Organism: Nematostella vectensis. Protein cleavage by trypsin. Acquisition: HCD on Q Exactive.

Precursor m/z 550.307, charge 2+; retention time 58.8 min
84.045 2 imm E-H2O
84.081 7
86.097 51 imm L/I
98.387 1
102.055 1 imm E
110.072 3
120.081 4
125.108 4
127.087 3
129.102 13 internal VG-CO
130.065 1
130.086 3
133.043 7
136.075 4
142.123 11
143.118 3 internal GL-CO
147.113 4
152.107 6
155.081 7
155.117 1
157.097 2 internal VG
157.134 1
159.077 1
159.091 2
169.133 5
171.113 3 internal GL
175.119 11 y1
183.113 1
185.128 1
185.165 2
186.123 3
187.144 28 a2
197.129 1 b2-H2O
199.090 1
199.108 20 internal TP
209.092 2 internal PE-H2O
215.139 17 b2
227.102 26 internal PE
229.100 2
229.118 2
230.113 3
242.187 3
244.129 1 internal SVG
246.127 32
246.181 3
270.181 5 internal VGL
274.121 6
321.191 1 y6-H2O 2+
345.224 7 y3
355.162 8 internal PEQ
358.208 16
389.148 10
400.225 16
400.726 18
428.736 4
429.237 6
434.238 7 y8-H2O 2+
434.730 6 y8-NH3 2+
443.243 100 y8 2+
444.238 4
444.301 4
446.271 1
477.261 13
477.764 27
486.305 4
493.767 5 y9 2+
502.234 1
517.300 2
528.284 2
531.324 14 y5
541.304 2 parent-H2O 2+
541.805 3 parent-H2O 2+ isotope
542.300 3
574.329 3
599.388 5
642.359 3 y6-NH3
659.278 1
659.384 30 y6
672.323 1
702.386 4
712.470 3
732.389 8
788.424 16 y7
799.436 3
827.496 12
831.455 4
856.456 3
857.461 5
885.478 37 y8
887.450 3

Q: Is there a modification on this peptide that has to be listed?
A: No, none.

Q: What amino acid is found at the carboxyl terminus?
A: Arginine (R).

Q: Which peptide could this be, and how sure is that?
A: LTPEQSVGLR - 99%

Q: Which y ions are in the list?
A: y1, y3, y5, y6, y7, y8 and y9.

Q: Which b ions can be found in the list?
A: b2.